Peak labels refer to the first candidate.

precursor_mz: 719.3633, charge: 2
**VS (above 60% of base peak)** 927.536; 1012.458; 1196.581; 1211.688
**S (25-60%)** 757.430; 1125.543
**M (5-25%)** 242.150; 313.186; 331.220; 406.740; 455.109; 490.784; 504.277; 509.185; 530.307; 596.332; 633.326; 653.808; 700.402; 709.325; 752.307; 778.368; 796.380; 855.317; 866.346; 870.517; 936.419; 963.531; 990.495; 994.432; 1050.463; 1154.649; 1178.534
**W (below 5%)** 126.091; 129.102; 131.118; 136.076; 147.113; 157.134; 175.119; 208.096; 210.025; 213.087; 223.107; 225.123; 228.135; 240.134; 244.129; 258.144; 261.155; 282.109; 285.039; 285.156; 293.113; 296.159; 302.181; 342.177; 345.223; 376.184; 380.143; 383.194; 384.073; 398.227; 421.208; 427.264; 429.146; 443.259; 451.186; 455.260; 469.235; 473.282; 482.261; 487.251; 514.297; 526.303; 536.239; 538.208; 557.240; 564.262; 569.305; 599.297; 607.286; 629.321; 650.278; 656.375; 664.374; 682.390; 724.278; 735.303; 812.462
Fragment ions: 147.11 -> y1; 261.16 -> y2; 376.18 -> y3; 504.28 -> y4; 633.33 -> y5; 796.38 -> y6; 1012.46 -> y8; 1125.54 -> y9; 1196.58 -> y10; 242.15 -> b2; 313.19 -> b3; 129.10 -> y1-H2O; 244.13 -> y2-NH3; 487.25 -> y4-NH3; 778.37 -> y6-H2O; 225.12 -> b2-NH3; 296.16 -> b3-NH3; 380.14 -> int SEY; 421.21 -> int YEK; 509.19 -> int SEYE; 136.08 -> Imm-Y
Best match: LQAISEYEKDNK
Probability correct: 99%
Lower-ranked matches: n/a
Modified residues: none; Chemical formula: C62H100N16O23; Calculated mass: 1436.7147 Da; Precursor error: -1.9 ppm; Intensity explained: 38%; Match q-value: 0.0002; Neutral mass: 1436.712 Da; Residues whose order the peaks leave open: L1-Q2, S5-E6

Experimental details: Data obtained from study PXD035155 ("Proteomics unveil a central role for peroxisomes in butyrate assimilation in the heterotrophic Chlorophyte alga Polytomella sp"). organism=Polytomella sp. SAG 198.80. The sample: strain: SAG 198.80; material: cells; medium: HBP medium with butyrate (1 gC/L); time: exponential growth phase. The sample was digested using trypsin. Source instrument: Q Exactive HF.